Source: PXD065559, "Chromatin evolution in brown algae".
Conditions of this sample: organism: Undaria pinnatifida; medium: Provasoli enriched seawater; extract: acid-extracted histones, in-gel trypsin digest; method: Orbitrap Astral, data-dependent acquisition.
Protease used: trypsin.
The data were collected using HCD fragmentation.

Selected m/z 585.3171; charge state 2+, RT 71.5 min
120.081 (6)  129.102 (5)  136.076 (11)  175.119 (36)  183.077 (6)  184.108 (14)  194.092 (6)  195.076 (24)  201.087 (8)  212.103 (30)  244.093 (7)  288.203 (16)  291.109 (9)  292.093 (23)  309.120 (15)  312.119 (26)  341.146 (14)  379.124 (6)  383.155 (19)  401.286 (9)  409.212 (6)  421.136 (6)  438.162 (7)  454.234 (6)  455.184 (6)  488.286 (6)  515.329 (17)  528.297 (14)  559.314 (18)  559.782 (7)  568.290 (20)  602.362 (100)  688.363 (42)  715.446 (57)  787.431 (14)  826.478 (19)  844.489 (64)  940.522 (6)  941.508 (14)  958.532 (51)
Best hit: NPNEISNIIR
Certainty: 99%
Modified residues: none
Precursor mass error: -0.3 ppm
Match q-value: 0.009
Precursor neutral mass: 1168.620 Da
Peptide ends: one end was not made by the enzyme
Residues whose order the peaks leave open: none
Interpreted peaks: 175.119 [y1], 288.203 [y2], 401.286 [y3], 515.329 [y4], 602.362 [y5], 715.446 [y6], 844.489 [y7], 958.532 [y8], 528.297 [y9++], 212.103 [b2], 455.184 [b4], 826.478 [y7-H2O], 940.522 [y8-H2O], 941.508 [y8-NH3], 194.092 [b2-H2O], 195.076 [b2-NH3], 309.120 [b3-NH3], 438.162 [b4-NH3], 184.108 [a2], 244.093 [int(NE)], 341.146 [int(PNE)]